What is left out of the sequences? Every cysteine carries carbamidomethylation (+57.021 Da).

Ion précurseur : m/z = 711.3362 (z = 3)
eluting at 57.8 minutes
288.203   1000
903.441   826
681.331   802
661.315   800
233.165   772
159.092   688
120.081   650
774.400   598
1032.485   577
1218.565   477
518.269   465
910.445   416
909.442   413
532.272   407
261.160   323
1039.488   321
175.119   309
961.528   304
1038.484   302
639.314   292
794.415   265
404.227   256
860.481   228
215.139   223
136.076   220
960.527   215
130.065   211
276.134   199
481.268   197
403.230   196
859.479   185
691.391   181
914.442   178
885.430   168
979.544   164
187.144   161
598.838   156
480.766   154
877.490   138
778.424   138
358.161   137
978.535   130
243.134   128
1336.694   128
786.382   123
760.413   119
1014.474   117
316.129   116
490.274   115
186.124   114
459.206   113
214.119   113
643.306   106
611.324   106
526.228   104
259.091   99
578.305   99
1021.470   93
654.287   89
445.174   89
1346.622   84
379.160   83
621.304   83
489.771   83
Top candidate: FIYSGAFQWEELEEDIR (99%)
Mods: none
Elemental formula: C99H138N22O31
Theoretical neutral mass: 2130.9898 Da
Error: -1.4 ppm
Matched intensity: 59%
Peak identities: 120.081: immonium F, 136.076: immonium Y, 159.092: immonium W, 175.119: y1, 215.139: internal EL-28, 233.165: a2, 243.134: internal EL, 259.091: internal EE, 261.160: b2, 276.134: internal FQ, 288.203: y2, 316.129: internal WE, 358.161: internal EDI, 379.160: internal YSGA, 403.230: y3, 445.174: internal WEE, 532.272: y4, 621.304: b6-18, 639.314: b6, 643.306: y5-18, 661.315: y5, 774.400: y6, 786.382: b7, 885.430: y7-18, 903.441: y7, 914.442: b8, 1014.474: y8-18, 1032.485: y8, 1218.565: y9, 1346.622: y10

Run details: Sample source (organism): Homo sapiens. Proteins were digested with trypsin. The peptide ions were fragmented by HCD.